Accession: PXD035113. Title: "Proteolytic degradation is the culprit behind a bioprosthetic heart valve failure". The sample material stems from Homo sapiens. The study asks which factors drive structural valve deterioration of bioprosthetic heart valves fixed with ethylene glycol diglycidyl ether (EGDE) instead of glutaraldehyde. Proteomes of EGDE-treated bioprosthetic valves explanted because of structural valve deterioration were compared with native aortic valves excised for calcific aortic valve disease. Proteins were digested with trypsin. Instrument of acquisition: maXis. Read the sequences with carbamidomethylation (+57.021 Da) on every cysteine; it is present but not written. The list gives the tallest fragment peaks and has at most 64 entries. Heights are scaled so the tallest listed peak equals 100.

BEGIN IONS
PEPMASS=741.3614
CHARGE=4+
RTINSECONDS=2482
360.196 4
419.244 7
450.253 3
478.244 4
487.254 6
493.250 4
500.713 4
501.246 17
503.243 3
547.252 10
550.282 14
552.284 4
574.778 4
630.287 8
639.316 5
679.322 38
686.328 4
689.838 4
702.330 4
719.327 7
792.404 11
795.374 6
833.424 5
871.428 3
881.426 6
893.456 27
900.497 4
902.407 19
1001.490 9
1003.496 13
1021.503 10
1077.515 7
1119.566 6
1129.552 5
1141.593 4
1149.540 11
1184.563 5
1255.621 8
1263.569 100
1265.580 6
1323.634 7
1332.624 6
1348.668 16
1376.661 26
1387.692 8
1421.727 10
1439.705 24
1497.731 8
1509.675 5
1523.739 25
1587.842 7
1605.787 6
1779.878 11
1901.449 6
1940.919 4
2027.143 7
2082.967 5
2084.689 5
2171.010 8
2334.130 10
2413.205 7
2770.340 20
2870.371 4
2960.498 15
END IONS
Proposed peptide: HRGVYSSDVFDIFPGTYQTLEMFPR
Match confidence: almost certain, 99%
Also possible: none
Modifications: none
Formula: C136H196N34O39S
Monoisotopic mass: 2961.4120 Da
Matched intensity: 63%
Cleavages seen: 14 of 24
From protein: Ceruloplasmin (CP, P00450)
Position in protein: 1007-1031
Measured neutral mass: 2961.416 Da
Stretches of unproven order: H1-V4, Y5-D8, P14-T16, F23-R25
Peaks accounted for:
419.244	y3
550.282	y4
679.322	y5
792.404	y6
893.456	y7
1021.503	y8
1184.563	y9
1439.705	y12
450.253	b4
902.407	b8
1001.490	b9
501.246	b9^2
574.778	b10^2
1263.569	b11
1376.661	b12
1523.739	b13
2171.010	b19
1003.496	y8-H2O
881.426	b16-NH3^2
1077.515	b19-NH3^2
2770.340	b24-H2O
1348.668	a12
547.252	internal-PGTYQ